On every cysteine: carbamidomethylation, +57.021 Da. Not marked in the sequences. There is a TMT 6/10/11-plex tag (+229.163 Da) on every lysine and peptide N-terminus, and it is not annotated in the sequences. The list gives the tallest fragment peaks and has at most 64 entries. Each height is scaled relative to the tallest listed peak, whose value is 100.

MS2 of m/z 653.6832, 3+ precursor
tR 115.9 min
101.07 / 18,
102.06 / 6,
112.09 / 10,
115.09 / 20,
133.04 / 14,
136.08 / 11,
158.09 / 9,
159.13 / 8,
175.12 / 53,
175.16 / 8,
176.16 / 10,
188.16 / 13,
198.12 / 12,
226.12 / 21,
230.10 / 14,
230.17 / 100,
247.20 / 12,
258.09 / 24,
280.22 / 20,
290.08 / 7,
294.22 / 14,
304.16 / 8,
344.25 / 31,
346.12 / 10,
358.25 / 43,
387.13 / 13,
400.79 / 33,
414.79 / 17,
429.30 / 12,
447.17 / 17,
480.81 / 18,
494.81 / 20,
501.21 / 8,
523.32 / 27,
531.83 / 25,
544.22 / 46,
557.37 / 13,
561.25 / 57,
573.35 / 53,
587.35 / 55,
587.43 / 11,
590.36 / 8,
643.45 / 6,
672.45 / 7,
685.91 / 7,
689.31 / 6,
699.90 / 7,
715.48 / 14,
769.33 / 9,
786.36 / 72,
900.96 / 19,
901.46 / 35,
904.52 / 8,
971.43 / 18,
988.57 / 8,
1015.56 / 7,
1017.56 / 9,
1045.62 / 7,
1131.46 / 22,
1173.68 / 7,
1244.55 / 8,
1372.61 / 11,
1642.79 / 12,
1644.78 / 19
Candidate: KQICGQPQPCER (99%)
Modifications: only the fixed ones | Molecular formula: C76[13C]8H141N23[15N]2O24S2 | Monoisotopic mass: 1958.0232 Da | Bonds covered: 10 of 11 | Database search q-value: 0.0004 | Taxon: Mus musculus | Measured neutral mass: 1958.028 Da
Ion assignments: imm. Q = 101.07; imm. E = 102.06; imm. R-NH3 = 112.09; imm. C(cam) = 133.04; y1-NH3 = 158.09; y1 = 175.12; int(QP-CO) = 198.12; int(QP) = 226.12; int(PC-CO) = 230.10; intact tag = 230.17; int(PC) = 258.09; int(CE) = 290.08; b1^2+ = 294.22; y2 = 304.16; int(CGQ) = 346.12; b2^2+ = 358.25; int(PCE) = 387.13; b3^2+ = 414.79; y3-NH3 = 447.17; b4^2+ = 494.81; b5^2+ = 523.32; y4-NH3 = 544.22; y4 = 561.25; b6^2+ = 587.35; b1 = 587.43; y5 = 689.31; b8^2+ = 699.90; b2 = 715.48; y6-NH3 = 769.33; y6 = 786.36; y8 = 971.43; b5 = 1045.62; y9 = 1131.46; b6 = 1173.68; y10 = 1244.55; y11 = 1372.61

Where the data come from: Source organism: Mus musculus. Sample details: strain: C3H/10T1/2; material: cell lysate; extract: 4xS1m aptamer RNA pulldown, RNase A eluate. Digest: trypsin. The instrument was LTQ Orbitrap Elite, and the fragmentation method was HCD.